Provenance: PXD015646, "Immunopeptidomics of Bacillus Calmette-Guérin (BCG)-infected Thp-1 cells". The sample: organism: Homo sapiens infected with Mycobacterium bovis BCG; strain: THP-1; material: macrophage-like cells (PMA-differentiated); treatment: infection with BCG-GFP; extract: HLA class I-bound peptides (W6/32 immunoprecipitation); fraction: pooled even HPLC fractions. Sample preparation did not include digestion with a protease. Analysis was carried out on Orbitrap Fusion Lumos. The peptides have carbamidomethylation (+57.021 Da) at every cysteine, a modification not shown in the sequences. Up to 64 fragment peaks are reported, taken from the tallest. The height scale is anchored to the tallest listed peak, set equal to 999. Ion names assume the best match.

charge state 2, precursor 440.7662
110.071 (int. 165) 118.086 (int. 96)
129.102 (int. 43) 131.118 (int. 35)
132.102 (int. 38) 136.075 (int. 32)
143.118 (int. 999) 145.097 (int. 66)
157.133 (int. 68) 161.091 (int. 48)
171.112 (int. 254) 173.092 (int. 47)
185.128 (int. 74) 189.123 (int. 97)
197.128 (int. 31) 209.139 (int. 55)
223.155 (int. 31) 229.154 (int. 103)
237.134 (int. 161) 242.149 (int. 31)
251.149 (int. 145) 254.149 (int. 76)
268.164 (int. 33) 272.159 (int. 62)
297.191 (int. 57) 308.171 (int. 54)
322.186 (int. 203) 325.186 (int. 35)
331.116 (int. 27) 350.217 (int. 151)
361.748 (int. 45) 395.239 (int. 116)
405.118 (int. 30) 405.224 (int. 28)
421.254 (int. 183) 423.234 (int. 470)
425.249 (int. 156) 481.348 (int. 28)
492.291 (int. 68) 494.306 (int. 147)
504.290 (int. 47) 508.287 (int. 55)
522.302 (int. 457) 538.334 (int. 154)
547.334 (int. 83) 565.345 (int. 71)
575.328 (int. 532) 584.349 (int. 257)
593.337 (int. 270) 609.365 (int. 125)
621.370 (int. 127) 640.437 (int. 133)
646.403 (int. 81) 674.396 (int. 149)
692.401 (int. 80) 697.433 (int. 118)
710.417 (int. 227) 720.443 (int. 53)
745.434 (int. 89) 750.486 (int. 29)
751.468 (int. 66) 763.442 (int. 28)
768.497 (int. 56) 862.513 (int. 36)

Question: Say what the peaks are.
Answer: y1+ +V = 118.086, y2+ +A = 189.123, y4+ +HV = 425.249, y5+ +L = 538.334, y6+ +A = 609.365, y7+ +T = 710.417, b2+ +GL = 171.112, b3+ +T = 272.159, b6+ +ALH = 593.337, b7+ +V = 692.401, b8+ +A = 763.442, b3-H2O+ = 254.149, b4-H2O+ = 325.186, b6-H2O+ = 575.328, b7-H2O+ = 674.396, b8-H2O+ = 745.434, a2+ = 143.118, a6+ = 565.345, internal TA-CO = 145.097, internal AL-CO = 157.133, internal TA = 173.092, internal AL = 185.128, internal HV-CO = 209.139, internal LH-CO = 223.155, internal HV = 237.134, internal LH = 251.149, internal HVA = 308.171, internal ALH = 322.186, internal LHV = 350.217, internal ALHV = 421.254, internal TALH = 423.234, imm(H) = 110.071

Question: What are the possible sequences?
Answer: GLTALHVAV (firm)

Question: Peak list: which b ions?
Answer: b2, b3, b6, b7 and b8.

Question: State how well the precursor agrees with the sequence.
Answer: Calculated m/z: 440.7662; error: +0.1 ppm.

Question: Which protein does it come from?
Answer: B-cell lymphoma 3 protein (BCL3, P20749, Homo sapiens), residues 242 to 250.

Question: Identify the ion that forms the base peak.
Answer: The m/z 143.118 peak is a2+, meaning the first 2 residues (GL), charge 1+, minus CO.